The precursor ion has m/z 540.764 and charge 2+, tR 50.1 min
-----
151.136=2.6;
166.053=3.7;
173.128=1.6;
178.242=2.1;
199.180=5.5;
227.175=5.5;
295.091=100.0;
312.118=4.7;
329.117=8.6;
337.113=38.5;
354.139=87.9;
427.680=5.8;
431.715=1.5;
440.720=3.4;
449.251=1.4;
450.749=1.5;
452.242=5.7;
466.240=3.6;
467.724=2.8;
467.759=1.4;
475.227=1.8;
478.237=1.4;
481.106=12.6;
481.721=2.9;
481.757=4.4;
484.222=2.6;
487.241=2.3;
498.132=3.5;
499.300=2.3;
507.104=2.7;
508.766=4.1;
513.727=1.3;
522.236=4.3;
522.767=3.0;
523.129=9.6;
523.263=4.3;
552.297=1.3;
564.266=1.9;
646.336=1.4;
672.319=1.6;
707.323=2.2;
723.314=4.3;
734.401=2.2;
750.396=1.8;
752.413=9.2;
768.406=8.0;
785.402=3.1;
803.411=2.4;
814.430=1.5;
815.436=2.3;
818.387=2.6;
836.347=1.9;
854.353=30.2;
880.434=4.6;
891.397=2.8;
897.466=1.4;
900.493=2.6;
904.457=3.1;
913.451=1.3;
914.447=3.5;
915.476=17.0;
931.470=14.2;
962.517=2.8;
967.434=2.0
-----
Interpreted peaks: 166.053 y1, 199.180 a2, 227.175 b2, 329.117 y2, 427.680 y7^2, 484.222 y8^2, 508.766 precursor-64^2, 552.297 b5, 723.314 y6, 734.401 b7-18, 752.413 b7, 836.347 y7-18, 854.353 y7, 897.466 b8-18, 915.476 b8, 967.434 y8
Likeliest peptide: ILMGHSLYM[+15.9949], confident
Modified residues: oxidation on M9
Formula: C48H77N11O13S2
Monoisotopic mass: 1079.5144 Da
Matched intensity: 22%
Bond coverage: 6 of 8
Protein's organism: Homo sapiens
Residues the ladder does not order: G4-H5, S6-L7

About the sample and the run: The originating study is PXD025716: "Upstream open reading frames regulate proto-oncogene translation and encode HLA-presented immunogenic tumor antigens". The sample was prepared from Homo sapiens. The sample: material: CD34-enriched hematopoietic progenitor cells from mobilized blood; clinical group: benign (no hematological malignancy); extract: HLA class I peptides (W6/32 immunoaffinity); method: nano-LC-MS/MS, Orbitrap Fusion Lumos, CID, positive. Proteolytic digestion was not part of the sample preparation. MS/MS fragmentation: CID.